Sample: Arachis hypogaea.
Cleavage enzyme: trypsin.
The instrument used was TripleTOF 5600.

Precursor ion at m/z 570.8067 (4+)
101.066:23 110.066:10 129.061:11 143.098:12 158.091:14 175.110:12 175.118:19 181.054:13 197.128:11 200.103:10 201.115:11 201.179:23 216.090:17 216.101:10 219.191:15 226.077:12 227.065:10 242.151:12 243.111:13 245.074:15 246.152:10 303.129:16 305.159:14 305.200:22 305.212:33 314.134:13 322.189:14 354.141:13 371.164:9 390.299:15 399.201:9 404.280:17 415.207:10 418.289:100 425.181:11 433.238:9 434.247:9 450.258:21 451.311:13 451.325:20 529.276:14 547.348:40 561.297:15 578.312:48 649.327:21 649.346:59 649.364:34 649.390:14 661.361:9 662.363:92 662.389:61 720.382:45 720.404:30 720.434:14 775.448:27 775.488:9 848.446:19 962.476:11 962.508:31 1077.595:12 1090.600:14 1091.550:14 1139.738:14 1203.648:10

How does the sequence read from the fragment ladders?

Precursor m/z 570.8067 at 4+ works out to 2279.198 Da neutral mass.

y ladder, starting at 19.018 for water plus a proton, read from the C-terminus:
y1 175.118: +156.100 = R
y2 322.189: +147.071 = F
y4 578.312: +256.123 = perhaps Q + Q
y5 649.346: +71.034 = A
y6 720.382: +71.036 = A
y7 848.446: +128.064 = Q
y8 962.476: +114.030 = N
The whole peptide (MH+) lies 1317.73 above the last y ion, matching a gap that this step does not resolve

b-ion ladder, read starting at the N-terminus, from a single proton (1.007):
b1 418.289: +417.282 = L/I with the terminal +304.21
b2 547.348: +129.059 = E
b3 662.363: +115.015 = D
b4 775.448: +113.085 = L/I

From b 775.448, y 962.476 and the neutral mass: 543.29 = a gap that this step does not resolve

Sequence with mass gaps: [iTRAQ8plex]-LEDL[gap 543.29]NQAA[gap 256.123]FR. Leu and Ile weigh the same, so both are written L.

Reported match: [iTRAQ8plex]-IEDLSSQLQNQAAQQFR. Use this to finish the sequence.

The gap of 543.29 is SSQLQ, calculated 543.265.
The gap of 256.123 is QQ, calculated 256.117.
Whole peptide: calculated 2279.181 Da, measured 2279.198.

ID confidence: 99%
What each peak is: y1 175.118 | y2 322.189 | y4 578.312 | y5 649.346 | y6 720.382 | y7 848.446 | y8 962.476 | y10 1203.648 | b1 418.289 | b2 547.348 | b3 662.363 | b4 775.448 | b7 1077.595 | y1-NH3 158.091 | y2-NH3 305.159 | a1 390.299 | internal-SSQ 303.129 | internal-QAAQ 399.201 | tag ion 305.212